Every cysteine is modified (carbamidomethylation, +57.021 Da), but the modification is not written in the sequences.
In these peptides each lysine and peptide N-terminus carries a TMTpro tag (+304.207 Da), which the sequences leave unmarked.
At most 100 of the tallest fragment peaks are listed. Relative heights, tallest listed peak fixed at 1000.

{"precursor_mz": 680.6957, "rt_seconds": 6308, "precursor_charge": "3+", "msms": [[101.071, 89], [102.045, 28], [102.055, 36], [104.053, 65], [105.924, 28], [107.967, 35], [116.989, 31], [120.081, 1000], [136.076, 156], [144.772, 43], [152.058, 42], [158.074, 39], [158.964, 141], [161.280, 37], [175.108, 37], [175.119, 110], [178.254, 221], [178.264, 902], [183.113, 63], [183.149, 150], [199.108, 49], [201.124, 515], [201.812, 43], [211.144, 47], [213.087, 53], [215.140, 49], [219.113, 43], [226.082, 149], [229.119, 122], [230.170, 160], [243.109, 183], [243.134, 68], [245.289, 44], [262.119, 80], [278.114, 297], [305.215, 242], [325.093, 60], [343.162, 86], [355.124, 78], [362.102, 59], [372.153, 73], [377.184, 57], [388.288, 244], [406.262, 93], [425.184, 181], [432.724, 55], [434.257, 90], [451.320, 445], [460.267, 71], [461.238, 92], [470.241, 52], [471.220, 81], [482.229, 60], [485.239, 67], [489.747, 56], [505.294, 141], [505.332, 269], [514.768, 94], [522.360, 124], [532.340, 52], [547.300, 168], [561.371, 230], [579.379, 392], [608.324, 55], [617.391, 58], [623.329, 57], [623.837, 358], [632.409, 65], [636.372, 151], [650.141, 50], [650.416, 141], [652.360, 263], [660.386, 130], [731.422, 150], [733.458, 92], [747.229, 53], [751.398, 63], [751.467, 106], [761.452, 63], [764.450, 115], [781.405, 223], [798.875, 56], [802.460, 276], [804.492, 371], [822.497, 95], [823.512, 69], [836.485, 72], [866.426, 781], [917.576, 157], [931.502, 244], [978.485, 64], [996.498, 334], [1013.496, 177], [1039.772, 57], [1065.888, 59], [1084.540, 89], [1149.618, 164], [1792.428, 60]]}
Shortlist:
* EAFETGGLEAALSWVR	99%
Molecular formula: C86[13C]7H143N21[15N]2O28 | Calculated mass: 2039.0648 Da | Explained intensity: 26% | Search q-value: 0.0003 | Precursor neutral mass: 2039.065 Da | Residues the ladder does not order: T5-G7, W14-V15
Fragment annotation:
imm E: 102.055
imm F: 120.081
y1: 175.119
whole tag: 305.215
a1: 406.262
b1: 434.257
y3: 460.267
b2: 505.294
y4: 547.300
b3: 652.360
y5: 660.386
y6: 731.422
b4: 781.405
y7: 802.460
y8: 931.502
b7-18: 978.485
b7: 996.498

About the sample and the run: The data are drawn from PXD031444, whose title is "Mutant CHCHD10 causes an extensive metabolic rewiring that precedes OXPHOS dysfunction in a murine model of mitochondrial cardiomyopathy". Sample source (organism): Mus musculus. Enzymatic digestion was performed using trypsin. MS instrument: Orbitrap Fusion Lumos | fragmentation: HCD.